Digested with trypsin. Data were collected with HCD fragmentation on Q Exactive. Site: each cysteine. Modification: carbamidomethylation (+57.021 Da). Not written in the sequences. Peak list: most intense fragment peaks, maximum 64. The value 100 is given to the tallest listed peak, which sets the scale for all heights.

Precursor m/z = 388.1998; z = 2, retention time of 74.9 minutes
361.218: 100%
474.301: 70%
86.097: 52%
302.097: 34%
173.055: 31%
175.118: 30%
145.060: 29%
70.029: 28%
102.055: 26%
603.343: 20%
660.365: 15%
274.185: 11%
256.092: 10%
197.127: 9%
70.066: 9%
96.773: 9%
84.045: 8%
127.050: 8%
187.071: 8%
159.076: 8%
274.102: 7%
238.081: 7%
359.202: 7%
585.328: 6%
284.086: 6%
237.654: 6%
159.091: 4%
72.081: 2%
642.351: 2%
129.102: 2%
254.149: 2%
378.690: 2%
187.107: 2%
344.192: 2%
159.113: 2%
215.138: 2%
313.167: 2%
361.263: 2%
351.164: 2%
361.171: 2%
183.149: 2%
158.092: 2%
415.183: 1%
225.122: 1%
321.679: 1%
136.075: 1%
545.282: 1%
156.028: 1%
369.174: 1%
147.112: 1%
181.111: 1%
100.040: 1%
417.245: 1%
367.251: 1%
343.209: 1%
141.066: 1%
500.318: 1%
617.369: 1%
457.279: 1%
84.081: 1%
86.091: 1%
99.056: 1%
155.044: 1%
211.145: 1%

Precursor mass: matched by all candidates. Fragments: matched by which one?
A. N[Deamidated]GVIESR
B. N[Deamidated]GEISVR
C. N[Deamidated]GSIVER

Pick B, N[Deamidated]GEISVR. b and y ions matched to peaks: 4 for A, 10 for B and 4 for C.

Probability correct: 99%
Marked peaks: [(361.218, "y3"), (474.301, "y4"), (86.097, "imm(L/I)"), (302.097, "b3"), (173.055, "b2"), (175.118, "y1"), (145.060, "a2"), (102.055, "imm(E)"), (603.343, "y5"), (660.365, "y6"), (274.185, "y2"), (84.045, "imm(E-H2O)"), (187.071, "int(GE)"), (159.076, "int(GE-CO)"), (274.102, "a3"), (585.328, "y5-H2O"), (284.086, "b3-H2O"), (237.654, "y4++"), (72.081, "imm(V)"), (642.351, "y6-H2O"), (187.107, "int(SV)"), (344.192, "y3-NH3"), (159.113, "int(SV-CO)"), (158.092, "y1-NH3"), (415.183, "b4"), (321.679, "y6-H2O++"), (156.028, "b2-NH3"), (343.209, "y3-H2O"), (457.279, "y4-NH3"), (155.044, "b2-H2O")]